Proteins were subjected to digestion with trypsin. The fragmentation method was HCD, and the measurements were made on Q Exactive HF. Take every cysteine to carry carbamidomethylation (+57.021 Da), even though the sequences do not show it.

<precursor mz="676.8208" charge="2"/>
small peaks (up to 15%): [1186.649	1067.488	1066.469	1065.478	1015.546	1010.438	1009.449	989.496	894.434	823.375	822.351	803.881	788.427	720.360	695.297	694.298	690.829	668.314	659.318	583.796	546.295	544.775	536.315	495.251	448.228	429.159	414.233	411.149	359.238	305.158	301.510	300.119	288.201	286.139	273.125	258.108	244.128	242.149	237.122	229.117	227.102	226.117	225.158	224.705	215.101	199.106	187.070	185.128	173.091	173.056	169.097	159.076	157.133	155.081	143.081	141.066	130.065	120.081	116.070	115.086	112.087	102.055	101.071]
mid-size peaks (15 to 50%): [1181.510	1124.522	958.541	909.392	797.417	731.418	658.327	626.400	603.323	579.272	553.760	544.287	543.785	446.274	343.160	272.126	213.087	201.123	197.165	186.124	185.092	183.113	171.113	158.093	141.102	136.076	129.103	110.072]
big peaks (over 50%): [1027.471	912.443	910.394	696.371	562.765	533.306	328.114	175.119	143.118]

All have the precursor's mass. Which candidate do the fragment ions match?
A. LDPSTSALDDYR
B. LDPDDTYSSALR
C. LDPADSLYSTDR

Option B.

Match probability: 99%
Peak annotations:
112.087 → R-NH3 immonium
136.076 → Y immonium
158.093 → y1-NH3
175.119 → y1
201.123 → a2
229.117 → b2
288.201 → y2
328.114 → int(DPD)
359.238 → y3
429.159 → int(PDDT)
446.274 → y4
533.306 → y5
553.760 → y10-H2O++
562.765 → y10++
668.314 → parent-NH3++
696.371 → y6
797.417 → y7
894.434 → y8-H2O
912.443 → y8
1010.438 → y9-NH3
1027.471 → y9
1124.522 → y10